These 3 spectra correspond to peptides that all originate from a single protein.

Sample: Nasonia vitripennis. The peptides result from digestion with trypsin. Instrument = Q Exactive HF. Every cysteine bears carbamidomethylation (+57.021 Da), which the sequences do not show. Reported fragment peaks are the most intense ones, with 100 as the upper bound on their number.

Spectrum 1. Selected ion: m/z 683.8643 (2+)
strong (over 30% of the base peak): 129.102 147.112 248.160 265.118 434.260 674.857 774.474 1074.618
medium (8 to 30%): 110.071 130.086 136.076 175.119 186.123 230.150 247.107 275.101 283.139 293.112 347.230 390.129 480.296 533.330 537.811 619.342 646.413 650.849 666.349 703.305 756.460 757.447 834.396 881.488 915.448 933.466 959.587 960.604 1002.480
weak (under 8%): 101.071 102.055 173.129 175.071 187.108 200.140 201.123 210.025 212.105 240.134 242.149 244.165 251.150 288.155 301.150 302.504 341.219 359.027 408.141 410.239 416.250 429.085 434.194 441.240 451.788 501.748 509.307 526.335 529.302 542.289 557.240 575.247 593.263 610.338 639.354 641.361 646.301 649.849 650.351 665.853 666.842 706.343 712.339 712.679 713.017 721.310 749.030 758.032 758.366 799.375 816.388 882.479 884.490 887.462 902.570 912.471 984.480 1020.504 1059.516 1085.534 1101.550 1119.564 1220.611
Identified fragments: y1 147.11; y2 248.16; y3 347.23; y4 434.26; y5 533.33; y6 646.41; y7 774.47; y8 902.57; y8^2+ 451.79; y9 959.59; y9^2+ 480.30; y10 1074.62; y10^2+ 537.81; y11^2+ 619.34; b2 293.11; b3 408.14; b5 593.26; b6 721.31; b7 834.40; b8 933.47; b9 1020.50; b10 1119.56; b11 1220.61; y1-18 129.10; y1-17 130.09; y2-18 230.15; y4-18 416.25; y7-18 756.46; y7-17 757.45; y10-17^2+ 529.30; y11-18^2+ 610.34; b2-18 275.10; b3-18 390.13; b5-18 575.25; b6-18 703.31; b7-18 816.39; b8-18 915.45; b9-18 1002.48; b9-18^2+ 501.75; b10-18 1101.55; a1 102.06; a2 265.12; parent-18^2+ 674.86; internal VT-28 173.13; internal GK 186.12; internal VS 187.11; internal VT 201.12; internal QL 242.15; internal SVT 288.16; internal DGK 301.15; internal QLV 341.22; imm(Q) 101.07; imm(Y) 136.08
Sequence: EYDGKQLVSVTK
Chance of being right: 99%

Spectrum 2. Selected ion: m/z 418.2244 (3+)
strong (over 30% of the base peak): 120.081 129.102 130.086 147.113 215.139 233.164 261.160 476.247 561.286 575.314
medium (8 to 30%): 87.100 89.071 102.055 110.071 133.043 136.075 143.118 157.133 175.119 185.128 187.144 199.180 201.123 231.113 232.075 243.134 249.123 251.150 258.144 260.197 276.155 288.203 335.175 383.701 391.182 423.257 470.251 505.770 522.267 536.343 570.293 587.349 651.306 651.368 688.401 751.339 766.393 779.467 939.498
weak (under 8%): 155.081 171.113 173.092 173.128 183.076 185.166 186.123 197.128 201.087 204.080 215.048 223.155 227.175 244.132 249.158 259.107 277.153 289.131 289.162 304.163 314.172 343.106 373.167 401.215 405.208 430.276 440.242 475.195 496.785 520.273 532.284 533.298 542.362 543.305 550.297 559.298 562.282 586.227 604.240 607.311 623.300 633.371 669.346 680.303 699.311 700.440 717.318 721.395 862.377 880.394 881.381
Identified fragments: y1 147.11; y2 260.20; y3 423.26; y4 536.34; y5 651.37; y6 779.47; y7 939.50; y7^2+ 470.25; y8^2+ 505.77; y9^2+ 570.29; b2 243.13; b3 314.17; b6 717.32; y1-18 129.10; y1-17 130.09; y9-18^2+ 561.29; b6-18 699.31; a2 215.14; internal ACKD 475.20; internal KDLY 520.27; imm(E) 102.06; imm(C(cam)) 133.04; imm(Y) 136.08
Sequence: LEACKDLYIK
Chance of being right: 99%

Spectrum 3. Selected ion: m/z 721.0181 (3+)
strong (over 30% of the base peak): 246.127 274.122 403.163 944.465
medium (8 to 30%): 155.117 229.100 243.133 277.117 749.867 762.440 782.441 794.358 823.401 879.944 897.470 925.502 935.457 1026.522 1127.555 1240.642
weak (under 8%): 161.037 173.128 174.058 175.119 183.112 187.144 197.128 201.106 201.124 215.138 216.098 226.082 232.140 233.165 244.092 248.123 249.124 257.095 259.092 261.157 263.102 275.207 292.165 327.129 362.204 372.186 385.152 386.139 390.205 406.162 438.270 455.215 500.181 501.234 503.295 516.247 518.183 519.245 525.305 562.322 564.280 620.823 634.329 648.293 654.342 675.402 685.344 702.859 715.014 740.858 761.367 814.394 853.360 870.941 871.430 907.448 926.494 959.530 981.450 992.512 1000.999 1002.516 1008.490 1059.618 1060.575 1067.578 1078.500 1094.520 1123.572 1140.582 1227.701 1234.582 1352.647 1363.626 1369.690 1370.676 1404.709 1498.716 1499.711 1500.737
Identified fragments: y2 275.21; y3 438.27; y4 525.31; y5 654.34; y6 782.44; y7 897.47; y9 1127.56; y9^2+ 564.28; y10 1240.64; y10^2+ 620.82; y11 1369.69; y11^2+ 685.34; y12 1498.72; y12^2+ 749.87; y13^2+ 823.40; y14^2+ 879.94; y15^2+ 944.47; y16^2+ 1001.00; b2 274.12; b3 403.16; b4 516.25; y8-18 1008.49; y11-17 1352.65; y12-18^2+ 740.86; y13-18^2+ 814.39; y14-18^2+ 870.94; y14-17^2+ 871.43; y15-18^2+ 935.46; b3-18 385.15; a2 246.13; parent-18^3+ 715.01; internal LT-28 187.14; internal LT-18 197.13; internal LT 215.14; internal LF-28 233.17; internal LE 243.13; internal FE-28 249.12; internal EE 259.09; internal LF 261.16; internal FE 277.12; internal YK 292.17; internal ELF 390.21; internal FEE 406.16; internal ELFE 519.25; y12 iso1 1499.71
Sequence: CLELFEELTEDKESYKK
Chance of being right: 99%
Apparently also in the isolation window: FDTGNLCMITGGR/2 at m/z 721.33, with y1 175.12; y2 232.14; b2 263.10; y5 503.30; y6 634.33; b6 648.29; y8 907.45

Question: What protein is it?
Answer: Heat shock protein 83 (A0A7M7GKI1).

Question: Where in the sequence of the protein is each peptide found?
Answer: LEACKDLYIK (69-78), CLELFEELTEDKESYKK (412-428), EYDGKQLVSVTK (527-538).

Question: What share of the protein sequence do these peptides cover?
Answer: 5%, that is 39 of 723 residues.